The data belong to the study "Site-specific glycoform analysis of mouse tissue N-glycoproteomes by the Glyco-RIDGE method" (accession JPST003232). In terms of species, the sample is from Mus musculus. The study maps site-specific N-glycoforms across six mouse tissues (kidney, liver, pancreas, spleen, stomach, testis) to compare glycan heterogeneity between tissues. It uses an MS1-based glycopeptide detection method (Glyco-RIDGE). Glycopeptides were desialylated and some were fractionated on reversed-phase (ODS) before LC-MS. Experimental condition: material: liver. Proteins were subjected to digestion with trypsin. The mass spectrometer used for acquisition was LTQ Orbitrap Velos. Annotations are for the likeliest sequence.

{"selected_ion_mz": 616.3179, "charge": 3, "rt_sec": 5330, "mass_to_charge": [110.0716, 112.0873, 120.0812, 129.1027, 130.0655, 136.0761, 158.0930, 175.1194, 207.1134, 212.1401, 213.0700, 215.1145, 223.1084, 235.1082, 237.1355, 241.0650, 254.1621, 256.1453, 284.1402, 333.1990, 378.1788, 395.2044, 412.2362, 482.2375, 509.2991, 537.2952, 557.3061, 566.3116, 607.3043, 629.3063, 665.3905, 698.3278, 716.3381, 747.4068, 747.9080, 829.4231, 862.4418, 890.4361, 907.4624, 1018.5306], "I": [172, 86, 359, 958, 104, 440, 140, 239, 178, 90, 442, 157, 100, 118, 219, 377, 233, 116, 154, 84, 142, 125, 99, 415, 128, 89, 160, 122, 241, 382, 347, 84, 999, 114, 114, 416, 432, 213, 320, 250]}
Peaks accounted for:
ion	m/z
y1	175.1194
y3	395.2044
y4	482.2375
y5	629.3063
y6	716.3381
y7	829.4231
y12++	747.4068
b2	241.0650
b5	607.3043
b7	890.4361
b8	1018.5306
b9++	566.3116
y1-NH3	158.0930
y2-NH3	215.1145
y3-NH3	378.1788
y6-H2O	698.3278
b9-H2O++	557.3061
a2	213.0700
a7	862.4418
int SF-CO	207.1134
int SF	235.1082
int PR	254.1621
int PW-CO	256.1453
int PW	284.1402
int PWK	412.2362
int PRPW	537.2952
int PRPWK	665.3905
immonium R-NH3	112.0873
immonium F	120.0812
immonium Y	136.0761
y12++ isotope	747.9080
Top candidate: C(pyrocam)PLPRPWKLSFSYGR 75%
Observed mass: 1845.932 Da